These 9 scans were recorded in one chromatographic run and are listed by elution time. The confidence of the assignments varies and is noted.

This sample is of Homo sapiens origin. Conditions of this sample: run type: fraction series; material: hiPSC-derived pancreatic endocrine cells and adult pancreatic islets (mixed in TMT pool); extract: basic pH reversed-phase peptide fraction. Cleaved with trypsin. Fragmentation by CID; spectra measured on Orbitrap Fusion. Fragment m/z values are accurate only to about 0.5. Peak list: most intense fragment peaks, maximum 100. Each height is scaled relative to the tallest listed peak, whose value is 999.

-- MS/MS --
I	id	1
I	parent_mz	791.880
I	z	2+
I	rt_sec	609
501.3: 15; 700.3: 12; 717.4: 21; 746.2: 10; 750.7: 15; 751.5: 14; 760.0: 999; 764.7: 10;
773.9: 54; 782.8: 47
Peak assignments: 782.8 precursor-H2O²⁺
Ranking:
1) [TMT6plex]-AAEQAGC[Carbamidomethyl]M[Oxidation]VSASR 60%

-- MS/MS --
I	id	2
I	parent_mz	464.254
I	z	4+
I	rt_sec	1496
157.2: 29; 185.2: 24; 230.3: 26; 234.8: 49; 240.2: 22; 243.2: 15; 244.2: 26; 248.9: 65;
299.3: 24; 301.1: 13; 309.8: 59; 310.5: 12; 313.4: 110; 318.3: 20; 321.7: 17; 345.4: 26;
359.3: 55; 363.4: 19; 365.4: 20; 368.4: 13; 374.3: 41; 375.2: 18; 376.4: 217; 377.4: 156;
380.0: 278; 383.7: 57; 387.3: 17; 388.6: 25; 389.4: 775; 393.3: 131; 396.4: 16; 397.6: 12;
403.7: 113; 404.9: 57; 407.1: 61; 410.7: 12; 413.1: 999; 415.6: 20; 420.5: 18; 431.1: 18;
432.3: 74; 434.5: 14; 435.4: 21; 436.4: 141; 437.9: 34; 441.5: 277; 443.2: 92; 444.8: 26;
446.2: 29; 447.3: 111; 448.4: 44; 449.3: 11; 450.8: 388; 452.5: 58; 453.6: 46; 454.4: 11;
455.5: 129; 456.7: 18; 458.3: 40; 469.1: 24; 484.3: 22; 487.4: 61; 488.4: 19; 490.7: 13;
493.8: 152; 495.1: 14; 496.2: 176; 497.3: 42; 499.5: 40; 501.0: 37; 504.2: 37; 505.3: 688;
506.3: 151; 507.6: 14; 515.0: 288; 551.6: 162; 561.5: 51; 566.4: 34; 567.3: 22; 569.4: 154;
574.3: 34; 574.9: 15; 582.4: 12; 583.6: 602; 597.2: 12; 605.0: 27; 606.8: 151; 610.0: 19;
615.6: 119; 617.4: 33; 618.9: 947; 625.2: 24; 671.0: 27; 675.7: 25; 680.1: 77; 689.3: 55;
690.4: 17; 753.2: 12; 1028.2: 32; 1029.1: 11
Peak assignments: 313.4 b3²⁺ | 376.4 y1 | 389.4 b7³⁺ | 413.1 b8³⁺ | 450.8 b5²⁺ or b9³⁺ | 496.2 b2 | 497.3 b2 M+1 | 505.3 y2 | 506.3 y2 M+1 | 515.0 b6²⁺ | 551.6 y7²⁺ | 583.6 b7²⁺ | 606.8 y8-NH3²⁺ or y8-H2O²⁺ | 615.6 y8²⁺ | 618.9 b8²⁺ | 625.2 b3 | 689.3 y4 | 690.4 y4 M+1
Ranking:
1) [TMT6plex]-EHEQFQHAIEK[TMT6plex] 99%
PTMs: a TMT 6/10/11-plex tag on the N-terminus and a TMT 6/10/11-plex tag on K11; Formula: C77[13C]8H130N20[15N]2O24; Source protein: Triple functional domain protein (TRIO, O75962); Protein's organism: Homo sapiens

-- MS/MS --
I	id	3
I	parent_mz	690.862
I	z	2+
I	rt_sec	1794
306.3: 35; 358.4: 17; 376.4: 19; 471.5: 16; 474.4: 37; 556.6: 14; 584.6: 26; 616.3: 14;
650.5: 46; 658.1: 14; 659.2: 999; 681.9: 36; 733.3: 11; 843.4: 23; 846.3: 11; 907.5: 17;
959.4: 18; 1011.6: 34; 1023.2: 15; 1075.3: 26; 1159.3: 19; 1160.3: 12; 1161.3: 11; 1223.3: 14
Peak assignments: 306.3 y2 | 358.4 b1 | 471.5 b2 | 584.6 b3 | 650.5 y5 | 681.9 precursor-H2O²⁺
Ranking:
1) [TMT6plex]-QLIM[Oxidation]QSEMR 90%
PTMs: a TMT 6/10/11-plex tag on the N-terminus and oxidation on M4; Formula: C54[13C]4H102N15[15N]O18S2; Source protein: Plasminogen receptor (KT) (PLGRKT, Q9HBL7); Protein's organism: Homo sapiens

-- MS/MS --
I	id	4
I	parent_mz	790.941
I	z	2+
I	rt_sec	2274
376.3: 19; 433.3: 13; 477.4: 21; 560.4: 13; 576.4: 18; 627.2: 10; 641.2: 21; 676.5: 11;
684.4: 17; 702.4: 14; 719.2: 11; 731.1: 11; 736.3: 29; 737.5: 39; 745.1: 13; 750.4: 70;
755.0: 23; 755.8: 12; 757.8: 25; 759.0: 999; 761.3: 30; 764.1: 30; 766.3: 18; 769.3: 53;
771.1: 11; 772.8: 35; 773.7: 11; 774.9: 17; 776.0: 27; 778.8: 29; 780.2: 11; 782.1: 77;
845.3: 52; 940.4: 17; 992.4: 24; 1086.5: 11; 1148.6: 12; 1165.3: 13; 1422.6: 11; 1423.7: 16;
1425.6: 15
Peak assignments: 761.3 y5 | 782.1 precursor-H2O²⁺
Ranking:
1) [TMT6plex]-SNEM[Oxidation]ITNLGK[TMT6plex] 70%
2) [TMT6plex]-QC[Carbamidomethyl]ARFQQGK[TMT6plex] 10%

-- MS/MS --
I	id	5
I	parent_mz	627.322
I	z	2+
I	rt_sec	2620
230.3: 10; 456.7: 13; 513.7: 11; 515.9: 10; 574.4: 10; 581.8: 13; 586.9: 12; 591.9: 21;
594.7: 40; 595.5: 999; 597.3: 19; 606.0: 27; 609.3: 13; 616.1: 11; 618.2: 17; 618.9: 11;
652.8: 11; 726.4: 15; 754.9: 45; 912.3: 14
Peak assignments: -
Ranking:
1) [TMT6plex]-GLLQC[Carbamidomethyl]M[Oxidation]MR 35%
2) [TMT6plex]-GLLQC[Carbamidomethyl]MM[Oxidation]R 25%

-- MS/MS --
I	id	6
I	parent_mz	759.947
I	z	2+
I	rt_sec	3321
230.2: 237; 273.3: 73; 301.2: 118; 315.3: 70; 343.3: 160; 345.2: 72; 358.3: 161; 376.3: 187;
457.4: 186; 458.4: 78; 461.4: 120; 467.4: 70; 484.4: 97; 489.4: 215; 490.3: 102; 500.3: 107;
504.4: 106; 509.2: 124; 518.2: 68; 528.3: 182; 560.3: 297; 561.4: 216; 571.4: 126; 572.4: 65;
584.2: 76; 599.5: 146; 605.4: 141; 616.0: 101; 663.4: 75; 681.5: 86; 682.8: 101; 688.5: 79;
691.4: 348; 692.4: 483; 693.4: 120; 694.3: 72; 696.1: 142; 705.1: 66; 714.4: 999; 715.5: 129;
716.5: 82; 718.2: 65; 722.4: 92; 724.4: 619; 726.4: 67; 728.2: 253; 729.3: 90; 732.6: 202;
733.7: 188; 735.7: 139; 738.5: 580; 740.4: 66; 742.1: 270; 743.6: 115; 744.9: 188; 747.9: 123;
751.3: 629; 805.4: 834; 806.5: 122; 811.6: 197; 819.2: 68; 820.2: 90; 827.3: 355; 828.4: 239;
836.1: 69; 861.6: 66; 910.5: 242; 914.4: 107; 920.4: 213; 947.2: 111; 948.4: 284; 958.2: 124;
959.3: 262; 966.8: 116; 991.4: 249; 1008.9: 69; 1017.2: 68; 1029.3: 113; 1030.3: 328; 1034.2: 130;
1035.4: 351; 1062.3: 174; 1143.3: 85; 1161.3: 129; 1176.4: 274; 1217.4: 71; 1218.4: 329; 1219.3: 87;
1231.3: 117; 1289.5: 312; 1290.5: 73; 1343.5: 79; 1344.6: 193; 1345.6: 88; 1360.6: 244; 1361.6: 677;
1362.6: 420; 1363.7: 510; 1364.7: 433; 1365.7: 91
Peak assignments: 315.3 a1 | 343.3 b1 | 376.3 y1 | 457.4 b2 | 458.4 b2 M+1 | 500.3 a3 | 504.4 y2 | 528.3 b3 | 571.4 a4 | 599.5 b4 | 605.4 y3 | 692.4 y4 | 693.4 y4 M+1 | 714.4 b5 | 715.5 b5 M+1 | 805.4 y5 | 806.5 y5 M+1 | 827.3 b6 | 828.4 b6 M+1 | 914.4 b7 | 920.4 y6 | 991.4 y7 | 1062.3 y8 | 1176.4 y9
Ranking:
1) [TMT6plex]-LNAADLSTQK[TMT6plex] 99%
PTMs: a TMT 6/10/11-plex tag on the N-terminus and a TMT 6/10/11-plex tag on K10; Formula: C60[13C]8H117N15[15N]2O21; Source protein: Olfactomedin-like protein 2B (OLFML2B, Q68BL8); Protein's organism: Homo sapiens

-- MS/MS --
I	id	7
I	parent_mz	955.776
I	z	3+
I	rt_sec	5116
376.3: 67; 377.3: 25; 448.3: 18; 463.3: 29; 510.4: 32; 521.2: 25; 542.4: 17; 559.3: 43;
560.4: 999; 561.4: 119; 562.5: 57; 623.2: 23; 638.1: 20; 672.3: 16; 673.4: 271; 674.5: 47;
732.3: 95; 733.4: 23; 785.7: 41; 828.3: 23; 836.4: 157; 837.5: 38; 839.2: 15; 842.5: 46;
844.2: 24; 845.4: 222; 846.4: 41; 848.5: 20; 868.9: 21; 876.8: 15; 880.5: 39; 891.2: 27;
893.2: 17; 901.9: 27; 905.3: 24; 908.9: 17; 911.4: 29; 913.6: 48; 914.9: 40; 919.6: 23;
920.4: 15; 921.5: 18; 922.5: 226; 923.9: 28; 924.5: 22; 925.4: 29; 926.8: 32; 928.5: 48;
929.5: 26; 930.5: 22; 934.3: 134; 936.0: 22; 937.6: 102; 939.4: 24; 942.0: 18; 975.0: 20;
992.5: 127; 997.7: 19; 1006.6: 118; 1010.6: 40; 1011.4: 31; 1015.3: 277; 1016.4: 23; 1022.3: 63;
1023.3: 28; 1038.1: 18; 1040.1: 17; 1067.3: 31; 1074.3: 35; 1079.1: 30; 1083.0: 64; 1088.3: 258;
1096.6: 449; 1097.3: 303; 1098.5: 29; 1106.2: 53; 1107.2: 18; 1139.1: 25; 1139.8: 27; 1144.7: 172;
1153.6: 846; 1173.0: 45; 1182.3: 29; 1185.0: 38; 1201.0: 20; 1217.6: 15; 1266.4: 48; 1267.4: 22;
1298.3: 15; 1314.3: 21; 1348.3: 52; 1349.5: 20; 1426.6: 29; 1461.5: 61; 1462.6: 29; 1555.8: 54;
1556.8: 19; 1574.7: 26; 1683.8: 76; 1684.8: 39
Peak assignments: 376.3 y1 | 463.3 y2 | 560.4 y3 | 561.4 y3 M+1 | 673.4 y4 | 674.5 y4 M+1 | 732.3 b5 | 733.4 b5 M+1 | 836.4 y5 | 837.5 y5 M+1 | 842.5 b12²⁺ | 845.4 b6 | 846.4 b6 M+1 | 880.5 y12²⁺ | 922.5 b13²⁺ | 937.6 y13²⁺ | 992.5 b7 | 1006.6 b15-H2O²⁺ | 1015.3 b15²⁺ | 1096.6 b16²⁺ | 1144.7 b17-H2O²⁺ | 1153.6 b17²⁺ | 1426.6 b10 | 1555.8 b11 | 1556.8 b11 M+1 | 1683.8 b12 | 1684.8 b12 M+1
Ranking:
1) [TMT6plex]-M[Oxidation]ANGLIM[Oxidation]NC[Carbamidomethyl]C[Carbamidomethyl]EQC[Carbamidomethyl]GEYLPSK[TMT6plex] 99%
PTMs: a TMT 6/10/11-plex tag on the N-terminus, oxidation on M1, oxidation on M7, carbamidomethylation on C9, carbamidomethylation on C10, carbamidomethylation on C13 and a TMT 6/10/11-plex tag on K20; Formula: C112[13C]8H195N29[15N]2O39S5; Source protein: Zinc finger MYM-type protein 2 (ZMYM2, Q9UBW7); Protein's organism: Homo sapiens

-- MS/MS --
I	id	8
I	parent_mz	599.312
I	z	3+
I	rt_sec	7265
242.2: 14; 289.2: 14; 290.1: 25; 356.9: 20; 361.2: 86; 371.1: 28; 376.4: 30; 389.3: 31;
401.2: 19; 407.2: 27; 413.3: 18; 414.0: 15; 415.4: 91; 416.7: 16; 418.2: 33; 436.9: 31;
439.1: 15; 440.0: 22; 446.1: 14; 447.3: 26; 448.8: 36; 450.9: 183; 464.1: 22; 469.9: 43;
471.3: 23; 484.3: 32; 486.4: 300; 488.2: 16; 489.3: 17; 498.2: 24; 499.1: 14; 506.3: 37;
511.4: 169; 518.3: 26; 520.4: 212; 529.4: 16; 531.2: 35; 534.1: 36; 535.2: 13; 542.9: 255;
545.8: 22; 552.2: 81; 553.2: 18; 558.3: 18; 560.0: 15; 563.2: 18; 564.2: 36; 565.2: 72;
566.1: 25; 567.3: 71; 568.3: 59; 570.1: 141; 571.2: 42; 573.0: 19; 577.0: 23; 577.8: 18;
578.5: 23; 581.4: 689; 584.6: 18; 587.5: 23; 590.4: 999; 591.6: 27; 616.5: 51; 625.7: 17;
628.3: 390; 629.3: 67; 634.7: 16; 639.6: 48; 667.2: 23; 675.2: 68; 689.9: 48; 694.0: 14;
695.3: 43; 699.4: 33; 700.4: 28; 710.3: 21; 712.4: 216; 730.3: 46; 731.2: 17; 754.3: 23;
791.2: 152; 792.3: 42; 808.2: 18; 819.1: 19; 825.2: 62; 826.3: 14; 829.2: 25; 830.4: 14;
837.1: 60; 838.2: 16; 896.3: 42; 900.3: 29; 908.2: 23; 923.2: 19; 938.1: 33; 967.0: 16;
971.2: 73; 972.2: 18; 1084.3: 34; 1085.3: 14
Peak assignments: 415.4 b7²⁺ | 418.2 y3 | 448.8 y7²⁺ | 450.9 b8²⁺ | 471.3 b3 | 484.3 y8²⁺ | 486.4 b9²⁺ | 542.9 b10²⁺ | 565.2 y4 | 566.1 y4 M+1 | 712.4 y5 or b6-H2O | 730.3 b6 | 731.2 b6 M+1 | 825.2 y6 | 826.3 y6 M+1 | 829.2 b7 | 830.4 b7 M+1 | 896.3 y7 | 900.3 b8
Ranking:
1) [TMT6plex]-GLASGDVAAIFM[Oxidation]ENR 90%
PTMs: a TMT 6/10/11-plex tag on the N-terminus and oxidation on M12; Formula: C74[13C]4H127N20[15N]O25S; Source protein: Long-chain fatty acid transport protein 4 (SLC27A4, Q6P1M0); Protein's organism: Homo sapiens

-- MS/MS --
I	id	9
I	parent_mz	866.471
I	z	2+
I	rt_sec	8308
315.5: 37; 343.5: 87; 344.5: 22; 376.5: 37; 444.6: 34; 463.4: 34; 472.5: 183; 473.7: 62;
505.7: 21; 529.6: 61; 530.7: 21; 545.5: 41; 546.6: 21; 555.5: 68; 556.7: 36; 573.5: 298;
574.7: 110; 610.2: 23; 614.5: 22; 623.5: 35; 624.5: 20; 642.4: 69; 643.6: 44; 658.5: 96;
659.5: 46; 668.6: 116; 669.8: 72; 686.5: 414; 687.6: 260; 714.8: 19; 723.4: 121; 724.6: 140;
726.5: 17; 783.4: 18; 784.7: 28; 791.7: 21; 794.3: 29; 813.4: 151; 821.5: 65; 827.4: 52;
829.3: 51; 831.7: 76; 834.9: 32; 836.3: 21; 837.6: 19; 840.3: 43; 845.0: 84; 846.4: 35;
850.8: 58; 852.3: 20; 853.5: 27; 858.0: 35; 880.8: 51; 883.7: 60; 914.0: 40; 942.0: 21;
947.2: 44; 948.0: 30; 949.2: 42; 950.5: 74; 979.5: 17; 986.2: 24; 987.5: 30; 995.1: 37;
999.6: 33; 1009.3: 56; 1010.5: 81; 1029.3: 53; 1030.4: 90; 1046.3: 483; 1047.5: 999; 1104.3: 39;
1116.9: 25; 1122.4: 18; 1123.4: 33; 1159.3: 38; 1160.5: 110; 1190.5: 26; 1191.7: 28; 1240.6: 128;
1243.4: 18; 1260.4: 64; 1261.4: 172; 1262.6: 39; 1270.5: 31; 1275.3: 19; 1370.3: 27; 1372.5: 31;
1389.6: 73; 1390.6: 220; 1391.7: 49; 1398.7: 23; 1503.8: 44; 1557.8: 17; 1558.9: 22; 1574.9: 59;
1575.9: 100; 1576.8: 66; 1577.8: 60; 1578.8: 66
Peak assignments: 343.5 b1 | 463.4 y3 | 472.5 b2 | 473.7 b2 M+1 | 545.5 a3 | 555.5 b3-H2O | 573.5 b3 | 574.7 b3 M+1 | 610.2 y4 | 658.5 a4 | 668.6 b4-H2O | 686.5 b4 | 723.4 y5 | 880.8 b6 | 1046.3 y8 | 1389.6 y11 | 1557.8 b11
Ranking:
1) [TMT6plex]-IETLPPELFQC[Carbamidomethyl]R 99%
PTMs: a TMT 6/10/11-plex tag on the N-terminus and carbamidomethylation on C11; Formula: C75[13C]4H127N18[15N]O22S; Source protein: Volume-regulated anion channel subunit LRRC8A (LRRC8A, Q8IWT6); Protein's organism: Homo sapiens